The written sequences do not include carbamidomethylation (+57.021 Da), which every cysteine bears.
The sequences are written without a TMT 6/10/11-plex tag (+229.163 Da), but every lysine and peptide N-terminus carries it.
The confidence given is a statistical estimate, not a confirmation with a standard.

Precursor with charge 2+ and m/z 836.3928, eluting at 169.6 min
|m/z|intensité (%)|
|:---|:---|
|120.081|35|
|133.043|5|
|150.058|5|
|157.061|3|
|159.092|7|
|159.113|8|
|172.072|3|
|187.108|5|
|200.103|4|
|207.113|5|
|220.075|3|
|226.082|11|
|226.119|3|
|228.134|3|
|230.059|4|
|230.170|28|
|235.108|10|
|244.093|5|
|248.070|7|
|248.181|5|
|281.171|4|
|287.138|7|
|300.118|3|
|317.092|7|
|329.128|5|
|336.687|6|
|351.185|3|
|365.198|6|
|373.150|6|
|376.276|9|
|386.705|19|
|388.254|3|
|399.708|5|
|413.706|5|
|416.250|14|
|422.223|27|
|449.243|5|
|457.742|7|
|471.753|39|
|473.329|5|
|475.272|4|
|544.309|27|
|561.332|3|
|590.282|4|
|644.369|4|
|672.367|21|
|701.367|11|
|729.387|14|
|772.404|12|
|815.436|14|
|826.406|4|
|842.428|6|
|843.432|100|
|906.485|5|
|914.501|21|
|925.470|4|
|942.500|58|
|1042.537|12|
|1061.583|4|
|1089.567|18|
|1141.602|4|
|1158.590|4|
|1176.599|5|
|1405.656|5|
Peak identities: 120.081 (immonium F), 133.043 (immonium C(cam)), 150.058 (y1), 159.092 (immonium W), 159.113 (int. SV-CO), 172.072 (int. GN), 187.108 (int. SV), 207.113 (int. FS-CO), 220.075 (int. SC-CO), 230.059 (int. SC-H2O), 230.170 (cleaved tag), 235.108 (int. FS), 248.070 (int. SC), 388.254 (a1), 416.250 (b1), 544.309 (b2), 644.369 (a3), 672.367 (b3), 729.387 (b4), 815.436 (a5), 826.406 (b5-NH3), 843.432 (b5), 914.501 (a6), 925.470 (b6-NH3), 942.500 (b6), 1089.567 (b7), 1158.590 (b8-H2O), 1176.599 (b8), 1405.656 (b10-H2O)
Rank 1: WQQGNVFSCSVM
Assignment confidence: 0.99
Runners-up: none close
PTMs: only the fixed ones
Molecular formula: C70[13C]4H111N18[15N]O21S2
Mass error: -2.2 ppm
Share of listed intensity explained: 62%
Bond coverage: 9 of 11
Observed mass: 1670.771 Da
Residues whose order the peaks leave open: C9-V11

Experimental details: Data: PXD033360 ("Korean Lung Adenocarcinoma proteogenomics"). Sample source (organism): Homo sapiens. Experimental condition: material: lung tissue; clinical group: never-smoker lung adenocarcinoma without EGFR or ALK alteration; extract: tryptic peptides, high-pH reversed-phase fraction, global proteome; fraction: 9. Protease for the digest: trypsin. Instrument and fragmentation method: Q Exactive, HCD.